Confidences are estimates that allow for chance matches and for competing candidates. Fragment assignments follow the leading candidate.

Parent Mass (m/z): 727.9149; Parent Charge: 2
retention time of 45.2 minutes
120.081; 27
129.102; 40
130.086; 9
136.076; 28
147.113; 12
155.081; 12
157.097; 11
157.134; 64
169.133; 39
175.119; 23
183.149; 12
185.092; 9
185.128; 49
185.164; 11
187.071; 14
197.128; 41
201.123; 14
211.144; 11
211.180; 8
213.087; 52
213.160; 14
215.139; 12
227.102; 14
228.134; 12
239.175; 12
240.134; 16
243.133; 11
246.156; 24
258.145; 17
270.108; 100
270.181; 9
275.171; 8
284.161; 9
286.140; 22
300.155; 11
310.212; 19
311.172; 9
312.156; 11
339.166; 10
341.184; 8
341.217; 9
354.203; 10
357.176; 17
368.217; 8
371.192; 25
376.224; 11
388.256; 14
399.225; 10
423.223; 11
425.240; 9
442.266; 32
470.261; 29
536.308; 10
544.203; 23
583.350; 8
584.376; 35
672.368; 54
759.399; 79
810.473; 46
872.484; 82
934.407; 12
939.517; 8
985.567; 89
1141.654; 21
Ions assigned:
- y1 +R, 175.12
- y2 +A, 246.16
- y6, 672.37
- y7 +S, 759.40
- y8 +L, 872.48
- y9 +I, 985.57
- y11 +GV, 1141.65
- b2 +AL, 185.13
- b4 +EG, 371.19
- b5 +V, 470.26
- b6 +I, 583.35
- a2, 157.13
- a5, 442.27
- internal-GVI, 270.18
- internal-EGV, 286.14
- internal-LEG, 300.16
- internal-LEGV, 399.23
First choice: ALEGVILSPSLEAR (very strong, 99%)
Modifications: none; Chemical formula: C64H111N17O21; Theoretical neutral mass: 1453.8140 Da; Precursor mass error: +0.8 ppm; Bonds covered: 9 of 13; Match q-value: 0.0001; Neutral mass: 1453.815 Da; Peptide ends: one end was not made by the enzyme

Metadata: Origin (species): Mus musculus. Kidney mitochondrial membranes (20 µg) digested with trypsin in 0.5% deoxycholate for 48 h; deoxycholate removed by ethyl acetate extraction; nano C18 reverse-phase LC, 84 min gradient; Q Exactive Plus, HCD top-10 DDA, label-free. Recorded for this sample: material: kidney mitochondrial membranes; genotype: Ndufs4 knockout (-/-); health: Leigh syndrome model; time: age 4-5 weeks. The sample was digested using trypsin. MS2 fragmentation method: HCD.